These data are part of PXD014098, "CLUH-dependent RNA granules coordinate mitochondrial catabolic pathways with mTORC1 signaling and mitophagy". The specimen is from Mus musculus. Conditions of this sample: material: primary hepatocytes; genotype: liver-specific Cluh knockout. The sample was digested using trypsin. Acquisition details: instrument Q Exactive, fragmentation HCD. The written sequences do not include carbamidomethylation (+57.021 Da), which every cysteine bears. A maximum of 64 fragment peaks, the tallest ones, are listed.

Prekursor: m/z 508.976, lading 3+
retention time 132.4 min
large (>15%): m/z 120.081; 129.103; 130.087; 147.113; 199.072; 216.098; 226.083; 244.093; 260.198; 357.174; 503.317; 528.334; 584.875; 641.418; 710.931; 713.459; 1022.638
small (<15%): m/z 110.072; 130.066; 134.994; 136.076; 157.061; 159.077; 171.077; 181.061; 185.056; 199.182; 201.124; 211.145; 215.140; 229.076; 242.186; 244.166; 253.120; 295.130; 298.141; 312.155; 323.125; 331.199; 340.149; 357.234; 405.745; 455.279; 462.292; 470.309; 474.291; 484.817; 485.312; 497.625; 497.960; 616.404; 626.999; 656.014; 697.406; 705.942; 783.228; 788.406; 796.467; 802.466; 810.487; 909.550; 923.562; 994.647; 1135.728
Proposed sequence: NQ[Deamidated]LISRVPLGSVIK
Assignment confidence: favoured
Other candidates: N[Deamidated]QLISRVPLGSVIK [outside chance]
Species: Mus musculus
Measured neutral mass: 1523.906 Da
Explained peaks, assuming the first:
129.103,y1-H2O
130.087,y1-NH3
147.113,y1
201.124,int IS
211.145,int PL
215.140,y4-NH3^2
216.098,a2
226.083,b2-H2O
242.186,y2-H2O
244.093,b2
260.198,y2
340.149,b3-NH3
357.174,b3
357.234,y7^2
470.309,int LISR
484.817,y9^2
485.312,y5-H2O
503.317,y5
528.334,y10^2
584.875,y11^2
616.404,y6
641.418,y12^2
705.942,y13^2
713.459,y7